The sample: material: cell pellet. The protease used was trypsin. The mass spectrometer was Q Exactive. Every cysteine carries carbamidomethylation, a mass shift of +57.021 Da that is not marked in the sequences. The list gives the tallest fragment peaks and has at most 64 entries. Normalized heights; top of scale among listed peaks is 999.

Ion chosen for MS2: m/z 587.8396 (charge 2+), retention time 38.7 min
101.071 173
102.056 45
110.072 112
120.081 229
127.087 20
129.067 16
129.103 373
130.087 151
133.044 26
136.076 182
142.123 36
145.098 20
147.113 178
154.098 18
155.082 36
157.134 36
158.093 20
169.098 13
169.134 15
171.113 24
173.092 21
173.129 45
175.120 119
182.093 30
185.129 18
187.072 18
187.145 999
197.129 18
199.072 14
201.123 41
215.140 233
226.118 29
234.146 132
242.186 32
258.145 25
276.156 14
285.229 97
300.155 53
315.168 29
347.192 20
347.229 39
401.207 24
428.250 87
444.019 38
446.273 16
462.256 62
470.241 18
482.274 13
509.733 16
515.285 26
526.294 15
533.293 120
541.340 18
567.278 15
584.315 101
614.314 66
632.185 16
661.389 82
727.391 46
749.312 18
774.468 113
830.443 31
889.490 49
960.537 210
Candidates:
1. TLADLKADISK (secure)
Mods: none | Elemental formula: C51H91N13O18 | Calculated mass: 1173.6605 Da | Explained intensity: 64% | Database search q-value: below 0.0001 | From protein: Trigger factor (tig, A0AA87TGH7) | Location: 272-282 | Neutral mass: 1173.665 Da | Residues the ladder does not order: T1-L2, A3-D4
Peak annotations: y1-H2O = 129.10 | y1-NH3 = 130.09 | y1 = 147.11 | int LA-CO = 157.13 | int IS-CO = 173.13 | int LA = 185.13 | int AD = 187.07 | a2 = 187.15 | b2-H2O = 197.13 | int IS = 201.12 | b2 = 215.14 | y2 = 234.15 | int LK = 242.19 | y5-H2O++ = 258.15 | int LAD = 300.16 | int KAD = 315.17 | y3 = 347.23 | b4 = 401.21 | int ADLK = 428.25 | y4 = 462.26 | y5-H2O = 515.29 | y5 = 533.29 | y6 = 661.39 | y7 = 774.47 | y9 = 960.54